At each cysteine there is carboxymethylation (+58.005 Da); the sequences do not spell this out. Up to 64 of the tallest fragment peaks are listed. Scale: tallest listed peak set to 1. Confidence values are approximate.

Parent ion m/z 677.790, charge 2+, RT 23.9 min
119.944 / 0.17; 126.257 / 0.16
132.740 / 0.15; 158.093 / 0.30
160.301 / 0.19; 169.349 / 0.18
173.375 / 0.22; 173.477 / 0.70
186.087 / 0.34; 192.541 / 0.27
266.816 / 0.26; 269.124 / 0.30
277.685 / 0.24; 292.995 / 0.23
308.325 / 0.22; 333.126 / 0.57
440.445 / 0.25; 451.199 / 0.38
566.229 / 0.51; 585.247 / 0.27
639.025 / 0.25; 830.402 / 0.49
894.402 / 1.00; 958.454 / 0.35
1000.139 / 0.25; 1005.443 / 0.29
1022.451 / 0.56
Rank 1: NAM(+15.99)QSQLDEM(+15.99)R, probability 0.99
Modified residues: oxidation on M3 and oxidation on M10
Monoisotopic mass: 1353.5653 Da
Intensity explained: 55%
Backbone bonds with an ion: 5 of 10
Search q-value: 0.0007
Neutral mass: 1353.565 Da
Order not shown by the fragments: N1-A2, S5-L7, E9-R11
Identified fragments: y7 = 894.40, b3 = 333.13, y8 = 1022.45, y4 = 566.23, y7-CH4SO = 830.40, y3 = 451.20, b2 = 186.09, b3-CH4SO = 269.12, a2 = 158.09, y8-NH3 = 1005.44, y9++ = 585.25

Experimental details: The analysed material came from Mytilus edulis. Proteins were digested with trypsin. Measured on Orbitrap Fusion.